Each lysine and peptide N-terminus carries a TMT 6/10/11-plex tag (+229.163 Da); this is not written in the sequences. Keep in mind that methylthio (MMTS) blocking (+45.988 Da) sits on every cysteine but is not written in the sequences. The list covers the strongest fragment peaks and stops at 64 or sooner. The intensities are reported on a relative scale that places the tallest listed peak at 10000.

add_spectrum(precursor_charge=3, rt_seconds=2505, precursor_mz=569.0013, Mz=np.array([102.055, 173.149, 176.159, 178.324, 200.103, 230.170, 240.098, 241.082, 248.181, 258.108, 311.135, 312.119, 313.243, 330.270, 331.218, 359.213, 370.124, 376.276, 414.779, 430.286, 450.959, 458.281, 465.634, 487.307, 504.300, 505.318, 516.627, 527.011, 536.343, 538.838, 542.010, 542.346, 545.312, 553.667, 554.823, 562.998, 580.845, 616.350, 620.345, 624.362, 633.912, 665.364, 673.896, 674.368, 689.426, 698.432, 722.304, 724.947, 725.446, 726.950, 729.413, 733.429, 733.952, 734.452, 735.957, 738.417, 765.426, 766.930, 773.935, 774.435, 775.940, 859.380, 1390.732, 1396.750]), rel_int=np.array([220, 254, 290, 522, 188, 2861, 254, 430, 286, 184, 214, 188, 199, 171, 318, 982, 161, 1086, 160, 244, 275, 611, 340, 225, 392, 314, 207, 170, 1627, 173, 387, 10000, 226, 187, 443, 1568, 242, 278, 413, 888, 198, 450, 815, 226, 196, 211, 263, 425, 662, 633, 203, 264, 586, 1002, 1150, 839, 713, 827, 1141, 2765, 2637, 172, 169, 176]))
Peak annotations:
230.170 → intact tag
536.343 → precursor-H3PO4+++
562.998 → precursor-H2O+++
376.276 → y1
359.213 → b1
624.362 → y6++
673.896 → y7++
458.281 → b2
665.364 → b7++
331.218 → a1
616.350 → b4
430.286 → a2
580.845 → y5++
545.312 → b3
102.055 → immonium E
859.380 → b5
Rank 1: EVSAY(ph)IKK (confidence 99%)
Modifications: phosphorylation on Y5
Chemical formula: C67[13C]12H133N13[15N]3O22P
Monoisotopic mass: 1703.9832 Da
Precursor error: -0.6 ppm
Backbone bonds with an ion: 6 of 7
Protein's organism: Mus musculus

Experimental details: Source organism: Mus musculus. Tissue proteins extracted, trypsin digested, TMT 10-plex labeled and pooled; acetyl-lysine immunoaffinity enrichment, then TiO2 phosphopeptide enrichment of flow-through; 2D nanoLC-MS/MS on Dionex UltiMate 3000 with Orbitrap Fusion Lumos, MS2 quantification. Conditions of this sample: strain: C57BL/6J; material: quadriceps muscle; extract: TiO2 phosphopeptide enrichment (acetyl-lysine flow-through); sex: male; mixed groups: young, aged, aged + Corylin, pooled reference. Protease for the digest: trypsin. What were the spectra measured on? Orbitrap Fusion Lumos.